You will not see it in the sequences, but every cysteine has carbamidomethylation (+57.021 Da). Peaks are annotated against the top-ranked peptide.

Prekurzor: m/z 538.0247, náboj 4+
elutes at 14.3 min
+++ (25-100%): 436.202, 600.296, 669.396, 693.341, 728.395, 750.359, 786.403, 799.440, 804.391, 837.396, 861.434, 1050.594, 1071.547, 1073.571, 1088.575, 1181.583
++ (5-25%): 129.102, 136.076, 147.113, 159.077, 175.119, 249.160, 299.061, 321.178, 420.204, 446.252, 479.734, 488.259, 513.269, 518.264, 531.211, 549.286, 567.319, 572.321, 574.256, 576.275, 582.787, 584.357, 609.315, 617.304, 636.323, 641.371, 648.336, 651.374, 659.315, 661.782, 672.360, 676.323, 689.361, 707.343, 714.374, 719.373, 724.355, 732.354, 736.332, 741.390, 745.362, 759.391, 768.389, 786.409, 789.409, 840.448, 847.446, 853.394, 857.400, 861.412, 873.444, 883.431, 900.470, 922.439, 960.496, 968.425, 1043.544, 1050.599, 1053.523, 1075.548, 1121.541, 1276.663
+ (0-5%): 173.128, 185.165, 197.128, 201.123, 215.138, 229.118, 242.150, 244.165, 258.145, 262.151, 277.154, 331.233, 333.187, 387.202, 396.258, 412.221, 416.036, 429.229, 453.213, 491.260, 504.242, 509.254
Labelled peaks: 147.113 = y1+, 321.178 = y3+, 436.202 = y4+, 549.286 = y5+, 636.323 = y6+, 693.341 = y7+, 750.359 = y8+, 837.396 = y9+, 531.211 = b5+, 659.315 = b6+, 857.400 = b8+, 479.734 = b9++, 1071.547 = b10+, 600.296 = b11++, 129.102 = y1-H2O+, 676.323 = y7-NH3+, 732.354 = y8-H2O+, 420.204 = b8-H2O++, 1053.523 = b10-H2O+, 1181.583 = b11-H2O+, 648.336 = b12-NH3++, 1043.544 = a10+, 258.145 = internal-LSG
ID: GSDRDKPTTLQLSGGSIDSSK
Confidence in the match: 0.99
Mods: none | Calculated monoisotopic mass: 2148.0659 Da | Backbone bonds with an ion: 14 of 20 | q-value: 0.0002 | Protein's organism: Chlamydomonas reinhardtii | Measured neutral mass: 2148.070 Da

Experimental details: This one is from Chlamydomonas reinhardtii. Conditions of this sample: material: cells, membrane-enriched pellet; treatment: UV-B; time: 16 h; medium: High Salt Medium. Protein digestion was performed with trypsin. The mass spectrometer was Q Exactive HF.